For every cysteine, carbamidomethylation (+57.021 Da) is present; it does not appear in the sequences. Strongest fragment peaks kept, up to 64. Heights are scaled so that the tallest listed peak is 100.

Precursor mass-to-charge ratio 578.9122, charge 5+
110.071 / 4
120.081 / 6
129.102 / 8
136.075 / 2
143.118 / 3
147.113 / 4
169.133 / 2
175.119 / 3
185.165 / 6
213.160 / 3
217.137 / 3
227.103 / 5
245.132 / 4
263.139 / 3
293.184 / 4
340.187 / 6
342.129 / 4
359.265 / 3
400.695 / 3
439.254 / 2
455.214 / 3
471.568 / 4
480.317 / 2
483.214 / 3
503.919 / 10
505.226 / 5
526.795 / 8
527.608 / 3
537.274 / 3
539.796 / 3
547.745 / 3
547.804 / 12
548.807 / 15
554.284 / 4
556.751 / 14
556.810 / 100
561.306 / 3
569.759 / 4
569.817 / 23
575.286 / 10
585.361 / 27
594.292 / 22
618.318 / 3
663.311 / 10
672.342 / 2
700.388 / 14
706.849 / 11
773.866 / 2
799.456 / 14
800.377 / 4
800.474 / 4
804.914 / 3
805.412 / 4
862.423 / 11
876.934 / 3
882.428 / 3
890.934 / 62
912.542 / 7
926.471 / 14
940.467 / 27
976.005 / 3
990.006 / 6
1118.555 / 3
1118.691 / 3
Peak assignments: y1 +K = 147.113, y3 +LV = 359.265, y5 +PE = 585.361, y5++ = 293.184, y6 +D = 700.388, y7 +V = 799.456, y8 +L = 912.542, b5 = 663.311, b11++ = 706.849, b11+++ = 471.568, b12+++ +P = 503.919, b13++ +V = 804.914, b14++ +D = 862.423, b14+++ = 575.286, b15++ +G = 890.934, b15+++ = 594.292, b16++ +V = 940.467, b17++ +V = 990.006, y1-H2O = 129.102, internal VL-CO = 185.165, internal VL = 213.160, internal EP = 227.103, internal PEL = 340.187, internal DPE = 342.129, internal PELV = 439.254, internal DPEL = 455.214, imm. H = 110.071, imm. Y = 136.075, b13++ isotope = 805.412
Candidate: RDYIDHVERVEPVDGVVLVDPELVK
Match confidence: 0.99
Alternatives: none in contention
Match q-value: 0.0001

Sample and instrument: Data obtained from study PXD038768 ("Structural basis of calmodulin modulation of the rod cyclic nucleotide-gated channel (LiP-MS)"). In terms of species, the sample is from Bos taurus. Experimental condition: material: rod outer segment membranes. Proteins were digested with trypsin. Data were collected with HCD fragmentation on Orbitrap Exploris 480.